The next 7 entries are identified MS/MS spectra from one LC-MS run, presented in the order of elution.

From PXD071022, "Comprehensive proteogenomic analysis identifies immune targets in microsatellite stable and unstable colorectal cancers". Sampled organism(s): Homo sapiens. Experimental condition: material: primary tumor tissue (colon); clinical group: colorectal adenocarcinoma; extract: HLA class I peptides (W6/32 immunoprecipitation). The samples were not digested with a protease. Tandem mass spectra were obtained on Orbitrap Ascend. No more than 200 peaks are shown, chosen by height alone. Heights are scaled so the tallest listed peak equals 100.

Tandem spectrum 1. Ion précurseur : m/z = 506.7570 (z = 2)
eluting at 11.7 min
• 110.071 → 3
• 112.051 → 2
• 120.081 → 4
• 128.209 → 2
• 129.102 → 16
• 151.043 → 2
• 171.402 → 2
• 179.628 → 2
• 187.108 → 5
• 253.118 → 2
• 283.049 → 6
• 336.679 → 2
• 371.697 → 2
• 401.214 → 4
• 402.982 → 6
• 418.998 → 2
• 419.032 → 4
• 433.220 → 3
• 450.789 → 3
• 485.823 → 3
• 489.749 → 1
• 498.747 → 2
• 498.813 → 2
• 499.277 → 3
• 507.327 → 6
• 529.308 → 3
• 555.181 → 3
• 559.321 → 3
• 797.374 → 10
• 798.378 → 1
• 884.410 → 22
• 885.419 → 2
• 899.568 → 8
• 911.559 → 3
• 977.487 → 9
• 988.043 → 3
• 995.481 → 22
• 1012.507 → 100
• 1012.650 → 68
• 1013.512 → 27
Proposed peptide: KSANKSGSSF
Estimated probability: 90%
Other candidates: none found
Ions assigned: 120.081 immonium F | 253.118 y(2) | 371.697 b(8)-H2O 2+ | 401.214 b(4) | 529.308 b(5) | 797.374 y(8) | 798.378 y(8) M+1 | 884.410 y(9) | 885.419 y(9) M+1 | 1012.507 prec | 1013.512 prec M+1

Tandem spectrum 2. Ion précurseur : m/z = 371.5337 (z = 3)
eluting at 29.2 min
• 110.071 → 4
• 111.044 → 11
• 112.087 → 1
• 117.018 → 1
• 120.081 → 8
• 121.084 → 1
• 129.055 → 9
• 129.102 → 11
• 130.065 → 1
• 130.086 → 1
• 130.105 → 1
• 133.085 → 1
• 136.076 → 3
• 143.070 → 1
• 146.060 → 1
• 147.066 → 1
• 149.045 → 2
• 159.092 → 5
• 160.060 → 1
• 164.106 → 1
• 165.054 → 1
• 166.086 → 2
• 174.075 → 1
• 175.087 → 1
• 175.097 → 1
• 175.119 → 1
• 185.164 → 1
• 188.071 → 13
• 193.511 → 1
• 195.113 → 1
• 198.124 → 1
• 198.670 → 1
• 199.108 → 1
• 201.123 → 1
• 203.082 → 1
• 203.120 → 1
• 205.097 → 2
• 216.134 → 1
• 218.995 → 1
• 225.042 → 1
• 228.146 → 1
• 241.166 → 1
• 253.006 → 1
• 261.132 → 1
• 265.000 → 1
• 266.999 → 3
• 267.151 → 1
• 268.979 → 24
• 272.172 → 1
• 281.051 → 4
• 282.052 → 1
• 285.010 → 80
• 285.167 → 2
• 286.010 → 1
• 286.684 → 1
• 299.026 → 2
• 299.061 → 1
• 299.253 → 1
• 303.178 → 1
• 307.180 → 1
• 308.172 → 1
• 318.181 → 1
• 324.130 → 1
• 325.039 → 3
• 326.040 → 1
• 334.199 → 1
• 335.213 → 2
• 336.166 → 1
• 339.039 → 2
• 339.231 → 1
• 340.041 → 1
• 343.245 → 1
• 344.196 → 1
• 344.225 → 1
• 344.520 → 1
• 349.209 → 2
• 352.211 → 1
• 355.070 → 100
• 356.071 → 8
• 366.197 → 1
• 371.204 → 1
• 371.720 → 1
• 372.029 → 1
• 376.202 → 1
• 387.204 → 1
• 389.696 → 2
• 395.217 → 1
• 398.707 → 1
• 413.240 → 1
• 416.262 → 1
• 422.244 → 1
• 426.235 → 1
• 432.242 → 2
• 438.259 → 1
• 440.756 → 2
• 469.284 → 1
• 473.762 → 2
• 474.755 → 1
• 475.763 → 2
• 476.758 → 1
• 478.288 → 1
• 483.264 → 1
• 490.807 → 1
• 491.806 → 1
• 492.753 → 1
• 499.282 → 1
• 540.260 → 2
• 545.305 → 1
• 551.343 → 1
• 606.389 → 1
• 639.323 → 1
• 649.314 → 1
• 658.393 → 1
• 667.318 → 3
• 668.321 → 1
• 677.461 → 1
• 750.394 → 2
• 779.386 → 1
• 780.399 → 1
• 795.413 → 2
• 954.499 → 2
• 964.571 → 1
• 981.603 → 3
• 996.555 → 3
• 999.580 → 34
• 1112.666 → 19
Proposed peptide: KSKQEGHIW
Estimated probability: 90%
Other candidates: none found
Ions assigned: 110.071 immonium H | 159.092 immonium W | 164.106 b(3)-NH3 2+ | 198.124 b(2)-H2O | 199.108 b(2)-NH3 | 205.097 y(1) | 216.134 b(2) | 318.181 y(2) | 344.225 b(3) | 389.696 b(7)-NH3 2+ | 492.753 y(8) 2+ | 795.413 b(7)

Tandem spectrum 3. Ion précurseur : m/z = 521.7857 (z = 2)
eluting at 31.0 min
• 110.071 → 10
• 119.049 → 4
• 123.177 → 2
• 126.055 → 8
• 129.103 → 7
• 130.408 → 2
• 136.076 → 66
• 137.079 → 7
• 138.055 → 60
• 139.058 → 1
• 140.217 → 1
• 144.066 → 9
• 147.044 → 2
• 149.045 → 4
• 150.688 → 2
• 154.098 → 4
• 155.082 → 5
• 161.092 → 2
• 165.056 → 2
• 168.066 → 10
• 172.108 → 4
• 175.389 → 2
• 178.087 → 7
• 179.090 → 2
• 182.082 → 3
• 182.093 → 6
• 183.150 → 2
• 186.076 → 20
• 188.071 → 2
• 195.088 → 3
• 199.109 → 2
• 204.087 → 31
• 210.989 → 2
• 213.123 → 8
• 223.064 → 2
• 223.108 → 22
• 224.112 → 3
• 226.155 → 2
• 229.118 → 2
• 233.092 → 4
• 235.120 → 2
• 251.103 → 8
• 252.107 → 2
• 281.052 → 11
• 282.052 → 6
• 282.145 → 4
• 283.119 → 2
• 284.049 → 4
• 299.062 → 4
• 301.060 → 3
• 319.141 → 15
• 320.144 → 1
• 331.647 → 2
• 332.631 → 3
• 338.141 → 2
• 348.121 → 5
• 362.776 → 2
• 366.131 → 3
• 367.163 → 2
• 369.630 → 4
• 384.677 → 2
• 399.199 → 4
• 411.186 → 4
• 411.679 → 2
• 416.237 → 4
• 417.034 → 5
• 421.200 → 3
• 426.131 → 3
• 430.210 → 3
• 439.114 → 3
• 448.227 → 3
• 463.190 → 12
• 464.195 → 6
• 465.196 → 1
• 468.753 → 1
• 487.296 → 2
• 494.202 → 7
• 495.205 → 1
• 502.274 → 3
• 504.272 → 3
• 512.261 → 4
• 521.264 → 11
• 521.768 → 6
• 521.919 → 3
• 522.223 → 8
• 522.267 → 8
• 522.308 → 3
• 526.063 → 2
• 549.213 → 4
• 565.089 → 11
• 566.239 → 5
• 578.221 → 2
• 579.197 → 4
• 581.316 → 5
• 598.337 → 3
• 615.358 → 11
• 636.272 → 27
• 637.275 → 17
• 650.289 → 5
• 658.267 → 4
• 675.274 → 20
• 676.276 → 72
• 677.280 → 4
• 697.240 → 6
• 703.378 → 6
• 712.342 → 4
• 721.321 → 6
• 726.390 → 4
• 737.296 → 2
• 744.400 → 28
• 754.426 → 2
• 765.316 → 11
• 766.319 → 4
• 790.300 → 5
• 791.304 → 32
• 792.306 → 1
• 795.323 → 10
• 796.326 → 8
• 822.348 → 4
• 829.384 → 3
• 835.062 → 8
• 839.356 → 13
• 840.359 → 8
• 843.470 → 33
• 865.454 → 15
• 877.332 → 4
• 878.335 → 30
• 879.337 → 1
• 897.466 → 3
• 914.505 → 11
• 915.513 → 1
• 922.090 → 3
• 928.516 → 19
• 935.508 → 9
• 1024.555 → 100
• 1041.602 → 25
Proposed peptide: QAVELRGQAA
Estimated probability: 90%
Other candidates: none found
Ions assigned: 161.092 y(2) | 172.108 a(2) | 182.093 b(2)-H2O | 282.145 b(3)-NH3 | 411.186 b(4)-NH3 | 468.753 b(9)-NH3 2+ | 502.274 y(5) | 598.337 y(6)-NH3 | 615.358 y(6) | 726.390 y(7)-H2O | 744.400 y(7) | 754.426 b(7) | 843.470 y(8) | 865.454 b(8)-NH3 | 914.505 y(9) | 915.513 y(9) M+1 | 935.508 b(9)-H2O
Likely co-fragmented peptide: YSDPDSGHY/2 at m/z 520.70, with 182.082 y(1) | 251.103 b(2) | 319.141 y(2) | 366.131 b(3) | 578.221 y(5) | 675.274 y(6) | 790.300 y(7) | 877.332 y(8)

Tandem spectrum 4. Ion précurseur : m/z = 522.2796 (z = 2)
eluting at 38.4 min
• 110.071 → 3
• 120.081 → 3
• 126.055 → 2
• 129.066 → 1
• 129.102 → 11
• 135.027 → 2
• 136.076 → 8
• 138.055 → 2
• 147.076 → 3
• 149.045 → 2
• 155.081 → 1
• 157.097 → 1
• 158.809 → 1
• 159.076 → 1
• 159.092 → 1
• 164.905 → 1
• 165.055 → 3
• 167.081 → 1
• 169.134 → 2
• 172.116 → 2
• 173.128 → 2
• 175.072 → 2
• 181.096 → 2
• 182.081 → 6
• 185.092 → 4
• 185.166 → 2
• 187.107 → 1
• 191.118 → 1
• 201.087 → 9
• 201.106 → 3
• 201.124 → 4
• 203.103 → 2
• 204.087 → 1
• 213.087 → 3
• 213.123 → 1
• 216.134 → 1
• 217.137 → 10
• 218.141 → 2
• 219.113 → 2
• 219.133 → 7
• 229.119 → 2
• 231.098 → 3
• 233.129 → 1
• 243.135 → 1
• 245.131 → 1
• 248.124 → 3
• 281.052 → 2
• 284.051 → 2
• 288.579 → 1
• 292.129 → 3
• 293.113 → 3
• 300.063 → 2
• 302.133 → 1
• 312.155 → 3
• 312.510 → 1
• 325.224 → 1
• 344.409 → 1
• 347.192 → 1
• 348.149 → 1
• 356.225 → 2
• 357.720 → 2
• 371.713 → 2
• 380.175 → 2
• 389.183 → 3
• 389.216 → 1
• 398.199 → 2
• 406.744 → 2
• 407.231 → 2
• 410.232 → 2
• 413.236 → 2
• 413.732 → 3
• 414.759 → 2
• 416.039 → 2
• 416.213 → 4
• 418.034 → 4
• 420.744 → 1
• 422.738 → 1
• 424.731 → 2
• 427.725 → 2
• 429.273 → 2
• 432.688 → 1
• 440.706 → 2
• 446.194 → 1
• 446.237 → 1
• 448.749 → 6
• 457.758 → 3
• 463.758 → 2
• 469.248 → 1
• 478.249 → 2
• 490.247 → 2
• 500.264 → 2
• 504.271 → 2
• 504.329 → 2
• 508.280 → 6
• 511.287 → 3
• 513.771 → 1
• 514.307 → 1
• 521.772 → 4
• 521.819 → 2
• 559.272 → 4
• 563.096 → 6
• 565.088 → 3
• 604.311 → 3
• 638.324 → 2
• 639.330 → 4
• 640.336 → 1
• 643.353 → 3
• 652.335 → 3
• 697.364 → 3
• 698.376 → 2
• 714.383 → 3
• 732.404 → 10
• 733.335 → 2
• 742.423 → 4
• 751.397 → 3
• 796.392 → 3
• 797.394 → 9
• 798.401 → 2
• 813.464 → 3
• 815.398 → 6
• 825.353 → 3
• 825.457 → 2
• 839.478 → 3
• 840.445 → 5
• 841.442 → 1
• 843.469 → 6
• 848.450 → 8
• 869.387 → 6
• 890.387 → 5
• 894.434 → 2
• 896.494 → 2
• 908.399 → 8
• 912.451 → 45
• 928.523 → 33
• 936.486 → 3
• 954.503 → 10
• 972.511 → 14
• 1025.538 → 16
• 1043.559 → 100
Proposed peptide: DPVKAWKEA
Estimated probability: 99%
Other candidates: none found
Ions assigned: 159.092 immonium W | 185.092 a(2) | 201.087 y(2)-H2O | 213.087 b(2) | 312.155 b(3) | 347.192 y(3) | 407.231 y(7)-H2O 2+ | 413.236 b(7) 2+ | 511.287 b(5) | 513.771 prec-NH3 2+ | 604.311 y(5) | 697.364 b(6) | 732.404 y(6) | 813.464 y(7)-H2O | 825.457 b(7) | 928.523 y(8) | 936.486 b(8)-H2O | 954.503 b(8)

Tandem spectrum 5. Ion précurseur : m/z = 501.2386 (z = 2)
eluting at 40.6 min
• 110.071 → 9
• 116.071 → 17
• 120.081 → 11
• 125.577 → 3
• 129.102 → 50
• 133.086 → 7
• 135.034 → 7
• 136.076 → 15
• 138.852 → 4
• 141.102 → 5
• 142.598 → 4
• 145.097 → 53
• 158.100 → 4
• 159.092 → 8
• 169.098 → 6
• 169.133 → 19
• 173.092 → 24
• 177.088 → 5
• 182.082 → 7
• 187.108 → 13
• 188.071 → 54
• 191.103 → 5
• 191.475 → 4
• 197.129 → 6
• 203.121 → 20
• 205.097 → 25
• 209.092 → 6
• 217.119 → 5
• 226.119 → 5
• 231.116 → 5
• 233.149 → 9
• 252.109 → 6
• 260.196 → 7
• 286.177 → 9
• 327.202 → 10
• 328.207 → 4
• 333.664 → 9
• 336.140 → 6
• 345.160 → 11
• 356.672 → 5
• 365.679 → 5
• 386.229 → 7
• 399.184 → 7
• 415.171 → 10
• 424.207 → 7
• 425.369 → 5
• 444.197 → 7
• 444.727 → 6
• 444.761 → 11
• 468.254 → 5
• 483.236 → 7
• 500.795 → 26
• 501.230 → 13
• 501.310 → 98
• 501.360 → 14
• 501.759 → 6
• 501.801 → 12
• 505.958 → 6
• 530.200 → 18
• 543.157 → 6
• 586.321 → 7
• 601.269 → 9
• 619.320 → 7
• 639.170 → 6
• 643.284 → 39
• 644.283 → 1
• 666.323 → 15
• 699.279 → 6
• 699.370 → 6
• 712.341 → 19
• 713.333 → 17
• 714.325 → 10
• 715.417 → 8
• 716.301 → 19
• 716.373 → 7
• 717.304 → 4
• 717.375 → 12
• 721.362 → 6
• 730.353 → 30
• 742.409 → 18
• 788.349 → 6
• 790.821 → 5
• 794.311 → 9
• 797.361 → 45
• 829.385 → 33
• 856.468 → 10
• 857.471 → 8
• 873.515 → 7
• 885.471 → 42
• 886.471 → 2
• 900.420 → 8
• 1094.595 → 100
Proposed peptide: TALDYHNPA
Estimated probability: 98%
Other candidates: none found
Ions assigned: 110.071 immonium H | 136.076 immonium Y | 145.097 a(2) | 169.098 y(2)-H2O | 173.092 b(2) | 187.108 y(2) | 286.177 b(3) | 399.184 b(7)-H2O 2+ | 415.171 YHN internal | 530.200 DYHN internal | 601.269 y(5) | 699.279 y(6)-NH3 | 716.301 y(6) | 717.304 y(6) M+1 | 797.361 b(7)-H2O | 829.385 y(7) | 900.420 y(8)

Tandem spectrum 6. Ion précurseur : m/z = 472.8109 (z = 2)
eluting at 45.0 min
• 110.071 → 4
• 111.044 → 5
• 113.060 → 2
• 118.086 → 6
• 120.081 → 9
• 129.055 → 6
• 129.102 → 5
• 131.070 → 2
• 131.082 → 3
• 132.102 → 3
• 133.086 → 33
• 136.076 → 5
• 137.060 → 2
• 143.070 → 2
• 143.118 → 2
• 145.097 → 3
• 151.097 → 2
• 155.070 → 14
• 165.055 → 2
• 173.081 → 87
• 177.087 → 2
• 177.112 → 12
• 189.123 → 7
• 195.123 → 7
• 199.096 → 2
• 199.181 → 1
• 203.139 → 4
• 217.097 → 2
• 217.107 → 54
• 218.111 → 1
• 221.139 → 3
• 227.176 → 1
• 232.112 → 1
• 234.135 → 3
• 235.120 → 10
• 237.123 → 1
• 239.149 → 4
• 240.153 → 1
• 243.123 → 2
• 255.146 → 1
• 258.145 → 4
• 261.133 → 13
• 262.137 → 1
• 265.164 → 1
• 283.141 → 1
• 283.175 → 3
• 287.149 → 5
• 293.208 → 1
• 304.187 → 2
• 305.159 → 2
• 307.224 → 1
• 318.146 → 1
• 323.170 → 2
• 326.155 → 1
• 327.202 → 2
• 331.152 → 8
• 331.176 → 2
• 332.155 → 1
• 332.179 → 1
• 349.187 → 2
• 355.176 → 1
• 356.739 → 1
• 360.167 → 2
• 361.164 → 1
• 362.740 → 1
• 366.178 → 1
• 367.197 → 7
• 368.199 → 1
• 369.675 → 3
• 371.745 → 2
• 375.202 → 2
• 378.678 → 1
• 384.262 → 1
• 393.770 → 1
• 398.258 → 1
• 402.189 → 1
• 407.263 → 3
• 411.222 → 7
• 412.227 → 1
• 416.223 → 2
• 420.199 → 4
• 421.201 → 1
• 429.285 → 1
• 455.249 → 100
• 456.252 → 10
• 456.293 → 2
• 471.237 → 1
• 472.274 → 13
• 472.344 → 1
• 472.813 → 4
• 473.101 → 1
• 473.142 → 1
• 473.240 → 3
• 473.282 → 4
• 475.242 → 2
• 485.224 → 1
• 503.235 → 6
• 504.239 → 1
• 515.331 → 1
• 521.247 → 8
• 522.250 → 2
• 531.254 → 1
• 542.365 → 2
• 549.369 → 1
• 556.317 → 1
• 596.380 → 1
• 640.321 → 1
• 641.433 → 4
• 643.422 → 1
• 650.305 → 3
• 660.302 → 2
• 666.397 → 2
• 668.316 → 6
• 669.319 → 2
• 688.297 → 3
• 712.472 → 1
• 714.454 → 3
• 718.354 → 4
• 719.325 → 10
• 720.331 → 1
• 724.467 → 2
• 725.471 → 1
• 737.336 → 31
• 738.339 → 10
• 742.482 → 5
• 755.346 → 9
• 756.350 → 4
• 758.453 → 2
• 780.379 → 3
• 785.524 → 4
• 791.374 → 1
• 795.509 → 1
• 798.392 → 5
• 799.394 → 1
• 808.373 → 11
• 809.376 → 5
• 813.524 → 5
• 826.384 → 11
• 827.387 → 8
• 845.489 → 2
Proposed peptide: KAKTIVTAL
Estimated probability: 90%
Other candidates: none found
Ions assigned: 132.102 y(1) | 203.139 y(2) | 304.187 y(3) | 362.740 b(7)-H2O 2+ | 371.745 b(7) 2+ | 398.258 b(8)-H2O 2+ | 407.263 b(8) 2+ | 429.285 b(4) | 472.813 prec 2+ | 542.365 b(5) | 641.433 b(6) | 724.467 b(7)-H2O | 725.471 b(7)-H2O M+1 | 742.482 b(7) | 785.524 a(8) | 795.509 b(8)-H2O | 813.524 b(8)

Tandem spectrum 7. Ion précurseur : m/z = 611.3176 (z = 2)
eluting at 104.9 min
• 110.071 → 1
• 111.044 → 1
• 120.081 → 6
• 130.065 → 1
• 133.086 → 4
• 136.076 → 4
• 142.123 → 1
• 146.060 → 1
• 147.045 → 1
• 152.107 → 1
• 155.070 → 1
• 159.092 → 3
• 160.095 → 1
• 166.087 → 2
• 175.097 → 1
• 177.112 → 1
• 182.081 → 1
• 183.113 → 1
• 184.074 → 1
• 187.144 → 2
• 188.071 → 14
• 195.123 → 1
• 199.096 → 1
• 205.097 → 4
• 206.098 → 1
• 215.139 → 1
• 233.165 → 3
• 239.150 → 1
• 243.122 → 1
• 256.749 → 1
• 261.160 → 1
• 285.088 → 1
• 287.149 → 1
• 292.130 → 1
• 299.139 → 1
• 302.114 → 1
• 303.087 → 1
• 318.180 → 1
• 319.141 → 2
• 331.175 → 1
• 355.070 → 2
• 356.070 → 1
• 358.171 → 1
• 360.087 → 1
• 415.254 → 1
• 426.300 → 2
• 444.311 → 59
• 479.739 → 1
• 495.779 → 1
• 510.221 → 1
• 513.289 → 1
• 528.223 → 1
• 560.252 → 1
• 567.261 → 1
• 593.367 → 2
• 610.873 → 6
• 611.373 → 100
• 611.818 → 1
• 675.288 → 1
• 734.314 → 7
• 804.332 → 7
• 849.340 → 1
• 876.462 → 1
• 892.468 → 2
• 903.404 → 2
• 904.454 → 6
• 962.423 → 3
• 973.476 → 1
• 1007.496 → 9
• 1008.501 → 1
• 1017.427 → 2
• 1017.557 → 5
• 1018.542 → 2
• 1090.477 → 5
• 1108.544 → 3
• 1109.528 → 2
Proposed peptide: LTDDGRVFLW
Estimated probability: 99%
Other candidates: none found
Ions assigned: 120.081 immonium F | 159.092 immonium W | 160.095 immonium W M+1 | 187.144 a(2) | 205.097 y(1) | 206.098 y(1) M+1 | 215.139 b(2) | 318.180 y(2) | 876.462 a(8) | 892.468 y(7) | 904.454 b(8) | 1007.496 y(8) | 1008.501 y(8) M+1 | 1108.544 y(9)